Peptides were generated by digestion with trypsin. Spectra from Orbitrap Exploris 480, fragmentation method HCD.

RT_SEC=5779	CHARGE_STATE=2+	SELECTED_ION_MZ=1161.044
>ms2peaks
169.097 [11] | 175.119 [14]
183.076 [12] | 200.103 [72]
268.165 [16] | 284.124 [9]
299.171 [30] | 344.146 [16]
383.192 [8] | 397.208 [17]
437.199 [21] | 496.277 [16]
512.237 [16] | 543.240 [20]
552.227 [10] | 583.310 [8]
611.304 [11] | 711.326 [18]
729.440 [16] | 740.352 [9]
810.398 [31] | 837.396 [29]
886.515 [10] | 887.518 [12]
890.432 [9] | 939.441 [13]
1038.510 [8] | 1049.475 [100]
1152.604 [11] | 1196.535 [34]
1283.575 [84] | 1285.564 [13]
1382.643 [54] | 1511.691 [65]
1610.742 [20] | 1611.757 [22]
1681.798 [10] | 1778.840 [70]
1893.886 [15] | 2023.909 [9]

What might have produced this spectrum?
AQVEDPAVEVSFPDSVVDMMR - very strong, 99%

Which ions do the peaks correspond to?
1049.475  y9
1283.575  y11
200.103  b2
1778.840  y16
1511.691  y13
1382.643  y12
1196.535  y10
810.398  b8
299.171  b3
837.396  y7
1611.757  y14 iso1
437.199  y3
1610.742  y14
543.240  b5
711.326  b7
397.208  int PAVE
496.277  int PAVEV
268.165  int PAV
344.146  int VED
1893.886  y17
175.119  y1
939.441  b9
183.076  b2-NH3
169.097  int PA
552.227  y4
1681.798  y15
284.124  int DPA
1038.510  b10
583.310  int PAVEVS
383.192  int DPAV

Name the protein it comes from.
Pyruvate carboxylase (Pden_4144, A1B9L4), residues 894 to 914.

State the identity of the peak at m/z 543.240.
The peak at m/z 543.240 is b5: the first 5 residues (AQVED), charge 1+.

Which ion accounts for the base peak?
m/z 1049.475 is assigned as y9, that is, the last 9 residues (PDSVVDMMR), charge 1+.